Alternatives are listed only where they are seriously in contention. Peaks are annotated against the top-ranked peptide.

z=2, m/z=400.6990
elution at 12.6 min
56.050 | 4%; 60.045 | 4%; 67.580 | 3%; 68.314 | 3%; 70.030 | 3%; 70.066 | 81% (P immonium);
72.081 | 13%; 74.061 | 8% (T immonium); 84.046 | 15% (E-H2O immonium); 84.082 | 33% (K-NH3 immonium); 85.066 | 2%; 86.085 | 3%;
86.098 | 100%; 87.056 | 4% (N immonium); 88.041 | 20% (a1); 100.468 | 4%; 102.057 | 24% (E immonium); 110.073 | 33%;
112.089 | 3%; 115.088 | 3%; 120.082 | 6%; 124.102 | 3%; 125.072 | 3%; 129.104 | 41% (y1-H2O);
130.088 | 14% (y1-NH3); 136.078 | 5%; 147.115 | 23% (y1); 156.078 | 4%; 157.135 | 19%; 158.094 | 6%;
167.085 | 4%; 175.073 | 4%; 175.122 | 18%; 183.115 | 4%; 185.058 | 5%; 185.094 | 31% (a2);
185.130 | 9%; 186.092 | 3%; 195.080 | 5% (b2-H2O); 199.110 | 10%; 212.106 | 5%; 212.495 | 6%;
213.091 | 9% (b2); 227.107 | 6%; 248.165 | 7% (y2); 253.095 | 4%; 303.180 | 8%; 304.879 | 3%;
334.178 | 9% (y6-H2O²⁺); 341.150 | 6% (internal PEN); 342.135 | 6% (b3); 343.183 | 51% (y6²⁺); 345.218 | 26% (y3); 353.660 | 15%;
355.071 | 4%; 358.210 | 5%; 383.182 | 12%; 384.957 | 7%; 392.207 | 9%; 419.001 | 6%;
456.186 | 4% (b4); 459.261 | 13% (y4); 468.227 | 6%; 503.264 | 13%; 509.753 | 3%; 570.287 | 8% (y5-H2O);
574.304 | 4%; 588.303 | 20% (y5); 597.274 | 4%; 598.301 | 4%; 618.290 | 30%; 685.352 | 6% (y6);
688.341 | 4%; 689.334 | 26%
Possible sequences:
  DPENPTK (99%)
Modified residues: none; Molecular formula: C33H53N9O14; Calculated mass: 799.3712 Da; Mass error: +15.3 ppm; Explained intensity: 50%; Backbone bonds with an ion: 6 of 6; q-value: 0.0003; Protein: Large ribosomal subunit protein uL22 (RPL17, P18621); Protein positions: 7-13; Peptide ends: one end was not made by the enzyme; Order not fixed by the main ion series: none

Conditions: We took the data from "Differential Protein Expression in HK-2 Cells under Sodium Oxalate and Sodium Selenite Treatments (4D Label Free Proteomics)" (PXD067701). The sample was prepared from Homo sapiens. Experimental condition: strain: HK-2; material: cells; treatment: sodium oxalate. Protease used: trypsin. Fragmentation by HCD; spectra measured on Q Exactive.